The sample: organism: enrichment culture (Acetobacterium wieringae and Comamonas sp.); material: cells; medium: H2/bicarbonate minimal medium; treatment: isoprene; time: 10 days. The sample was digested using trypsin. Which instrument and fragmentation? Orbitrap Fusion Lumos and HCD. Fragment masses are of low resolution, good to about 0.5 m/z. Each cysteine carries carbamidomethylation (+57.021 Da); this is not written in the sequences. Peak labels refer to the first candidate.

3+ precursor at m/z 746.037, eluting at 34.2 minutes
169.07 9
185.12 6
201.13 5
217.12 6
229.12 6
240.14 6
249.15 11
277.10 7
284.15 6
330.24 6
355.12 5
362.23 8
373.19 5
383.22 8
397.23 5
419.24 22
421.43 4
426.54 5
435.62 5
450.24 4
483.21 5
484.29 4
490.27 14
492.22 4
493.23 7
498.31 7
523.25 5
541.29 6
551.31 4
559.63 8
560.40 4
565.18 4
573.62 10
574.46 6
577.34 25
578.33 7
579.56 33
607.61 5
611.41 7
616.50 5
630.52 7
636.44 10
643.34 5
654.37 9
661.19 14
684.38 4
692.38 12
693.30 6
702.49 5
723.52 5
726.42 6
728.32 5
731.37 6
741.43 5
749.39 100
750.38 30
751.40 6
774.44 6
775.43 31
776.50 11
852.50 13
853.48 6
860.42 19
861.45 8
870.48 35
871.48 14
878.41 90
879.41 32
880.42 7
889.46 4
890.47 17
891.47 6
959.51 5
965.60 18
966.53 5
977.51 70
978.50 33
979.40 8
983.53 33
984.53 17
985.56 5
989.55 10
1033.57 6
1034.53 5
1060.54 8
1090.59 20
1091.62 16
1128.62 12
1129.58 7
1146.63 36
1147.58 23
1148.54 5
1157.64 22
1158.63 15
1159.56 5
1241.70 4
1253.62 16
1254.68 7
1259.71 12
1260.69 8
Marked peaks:
y9 749.39
y10 878.41
y11 977.51
b10 1146.63
b8 870.48
b9 983.53
y11 iso1 978.50
y10 iso1 879.41
y9 iso1 750.38
y7 577.34
b10 iso1 1147.58
y5 419.24
y12 1090.59
y10-H2O 860.42
b9-H2O 965.60
b9 iso1 984.53
y12 iso1 1091.62
y13 1253.62
b8 iso1 871.48
y6 490.27
b8-H2O 852.50
b11 1259.71
b10-H2O 1128.62
y8 692.38
b6-H2O 636.44
b6 654.37
b11 iso1 1260.69
y10-H2O iso1 861.45
y4 362.23
y7 iso1 578.33
b11++ 630.52
y13 iso1 1254.68
y8 iso1 693.30
b2-H2O 240.14
b5 541.29
y9-H2O 731.37
b3 373.19
b7 741.43
y11-H2O 959.51
b5-H2O 523.25
b11-H2O 1241.70
Sequence: EKDPALSEIYIVEGDSAGGSAK
Probability correct: 0.99
Chemical formula: C96H154N24O37 | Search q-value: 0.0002